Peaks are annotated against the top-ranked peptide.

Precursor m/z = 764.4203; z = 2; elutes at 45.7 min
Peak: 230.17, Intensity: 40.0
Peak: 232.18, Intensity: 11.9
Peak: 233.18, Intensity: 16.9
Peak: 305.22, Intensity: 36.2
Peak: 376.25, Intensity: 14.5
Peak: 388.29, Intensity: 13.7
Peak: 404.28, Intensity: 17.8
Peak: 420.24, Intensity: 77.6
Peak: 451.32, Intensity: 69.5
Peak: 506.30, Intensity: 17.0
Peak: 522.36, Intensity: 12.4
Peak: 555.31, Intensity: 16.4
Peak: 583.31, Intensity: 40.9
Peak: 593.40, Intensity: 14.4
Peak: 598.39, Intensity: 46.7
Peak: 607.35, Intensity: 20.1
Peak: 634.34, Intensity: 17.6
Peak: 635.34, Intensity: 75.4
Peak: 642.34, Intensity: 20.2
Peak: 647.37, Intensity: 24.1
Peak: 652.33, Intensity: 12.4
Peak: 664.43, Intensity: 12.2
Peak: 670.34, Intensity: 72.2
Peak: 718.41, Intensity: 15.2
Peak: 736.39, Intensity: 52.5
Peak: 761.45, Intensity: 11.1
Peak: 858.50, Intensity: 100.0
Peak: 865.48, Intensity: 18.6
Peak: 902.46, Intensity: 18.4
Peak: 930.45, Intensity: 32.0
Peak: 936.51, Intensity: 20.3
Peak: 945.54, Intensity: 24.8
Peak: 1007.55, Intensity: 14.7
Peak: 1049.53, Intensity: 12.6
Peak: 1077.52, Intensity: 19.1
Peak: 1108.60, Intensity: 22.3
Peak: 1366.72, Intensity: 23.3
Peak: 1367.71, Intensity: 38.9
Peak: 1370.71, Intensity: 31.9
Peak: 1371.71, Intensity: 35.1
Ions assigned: 451.32 is y1 +K[+304.2071]; 598.39 is y2 +F; 761.45 is y3 +Y; 858.50 is y4 +P; 945.54 is y5 +S; 1108.60 is y6 +Y; 420.24 is b1 +[+304.2071]-D; 583.31 is b2 +Y; 670.34 is b3 +S; 930.45 is b5 +PY; 1077.52 is b6 +F; 652.33 is b3-H2O; 555.31 is a2; 642.34 is a3; 902.46 is a5; 1049.53 is a6; 305.22 is tag ion
Best match: [+304.2071]-DYSPYFK[+304.2071]
Confidence: high, 99%
Could also be: nothing close
Chemical formula: C61[13C]14H108N10[15N]4O19
Calculated monoisotopic mass: 1526.8266 Da
Matched intensity: 53%
Bond coverage: 6 of 6
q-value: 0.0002

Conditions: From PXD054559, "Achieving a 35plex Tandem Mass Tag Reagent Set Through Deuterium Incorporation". Biological source: Homo sapiens. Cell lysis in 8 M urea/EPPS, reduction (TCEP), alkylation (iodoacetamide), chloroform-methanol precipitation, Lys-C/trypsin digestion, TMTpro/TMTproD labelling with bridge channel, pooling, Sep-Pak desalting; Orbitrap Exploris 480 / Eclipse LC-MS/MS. The protease used was trypsin. For these spectra the fragmentation method was HCD.